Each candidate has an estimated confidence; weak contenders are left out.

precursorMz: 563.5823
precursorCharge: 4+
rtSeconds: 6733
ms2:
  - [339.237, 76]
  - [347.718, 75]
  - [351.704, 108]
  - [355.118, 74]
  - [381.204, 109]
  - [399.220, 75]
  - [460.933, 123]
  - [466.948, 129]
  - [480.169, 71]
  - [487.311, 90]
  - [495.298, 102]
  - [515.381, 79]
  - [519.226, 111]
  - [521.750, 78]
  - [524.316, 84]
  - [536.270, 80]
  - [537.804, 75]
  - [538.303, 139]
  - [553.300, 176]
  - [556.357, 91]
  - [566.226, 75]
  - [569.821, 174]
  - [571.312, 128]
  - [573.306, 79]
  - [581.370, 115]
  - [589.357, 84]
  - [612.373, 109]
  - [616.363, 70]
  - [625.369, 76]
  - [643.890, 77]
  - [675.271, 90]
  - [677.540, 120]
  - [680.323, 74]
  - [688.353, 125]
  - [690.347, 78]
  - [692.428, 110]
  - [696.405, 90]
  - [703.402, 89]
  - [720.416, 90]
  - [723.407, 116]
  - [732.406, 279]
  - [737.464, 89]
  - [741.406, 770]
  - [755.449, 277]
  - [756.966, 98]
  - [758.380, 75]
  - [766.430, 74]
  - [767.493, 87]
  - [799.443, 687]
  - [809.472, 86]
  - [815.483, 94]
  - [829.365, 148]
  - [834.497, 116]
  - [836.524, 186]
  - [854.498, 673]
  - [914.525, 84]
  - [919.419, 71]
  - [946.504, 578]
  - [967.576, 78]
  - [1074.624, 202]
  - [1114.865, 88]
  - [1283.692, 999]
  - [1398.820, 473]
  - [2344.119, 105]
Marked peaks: 351.70 y6^2+, 799.44 y7, 946.50 y8, 1074.62 y9, 537.80 y9^2+, 571.31 b5, 741.41 b7, 854.50 b8, 967.58 b9, 589.36 b11^2+, 553.30 b5-H2O, 723.41 b7-H2O, 524.32 b10-NH3^2+, 339.24 int(PIK), 720.42 int(PIKFPH)
Sequence: EALKEAVILPIKFPHLFTGK (0.90)
PTMs: none | Theoretical neutral mass: 2250.3140 Da | Precursor mass error: -6.2 ppm | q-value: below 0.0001 | Observed mass: 2250.300 Da

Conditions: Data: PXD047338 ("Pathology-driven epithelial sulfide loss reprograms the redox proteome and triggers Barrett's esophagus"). Material from Homo sapiens was analysed. Recorded for this sample: material: esophageal biopsy. Digestion enzyme: trypsin. The instrument in this experiment was timsTOF Pro 2.